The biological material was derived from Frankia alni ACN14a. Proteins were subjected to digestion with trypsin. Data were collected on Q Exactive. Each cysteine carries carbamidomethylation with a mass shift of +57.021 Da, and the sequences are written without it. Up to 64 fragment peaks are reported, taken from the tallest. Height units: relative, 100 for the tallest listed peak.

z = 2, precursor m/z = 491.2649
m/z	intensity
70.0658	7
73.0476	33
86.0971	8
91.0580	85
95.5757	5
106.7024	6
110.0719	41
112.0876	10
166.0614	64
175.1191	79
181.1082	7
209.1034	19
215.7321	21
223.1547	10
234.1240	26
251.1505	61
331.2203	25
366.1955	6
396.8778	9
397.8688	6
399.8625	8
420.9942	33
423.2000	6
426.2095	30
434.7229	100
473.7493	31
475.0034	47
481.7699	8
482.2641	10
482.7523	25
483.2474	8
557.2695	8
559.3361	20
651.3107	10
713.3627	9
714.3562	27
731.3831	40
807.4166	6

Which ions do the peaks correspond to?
{"y1": 175.1191, "y2": 331.2203, "y4": 559.3361, "y6": 731.3831, "y6++": 366.1955, "y7++": 434.7229, "b2": 251.1505, "b4": 423.2000, "b6": 651.3107, "b7": 807.4166, "y6-H2O": 713.3627, "y6-NH3": 714.3562, "y7-NH3++": 426.2095, "a2": 223.1547, "p-H2O++": 482.2641, "p-NH3++": 482.7523, "imm L/I": 86.0971, "imm H": 110.0719, "imm R-NH3": 112.0876}

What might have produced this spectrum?
  IHGDVERR - 99%

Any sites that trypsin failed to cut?
1 altogether: after R7.

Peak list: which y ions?
y1, y2, y4, y6 and y7.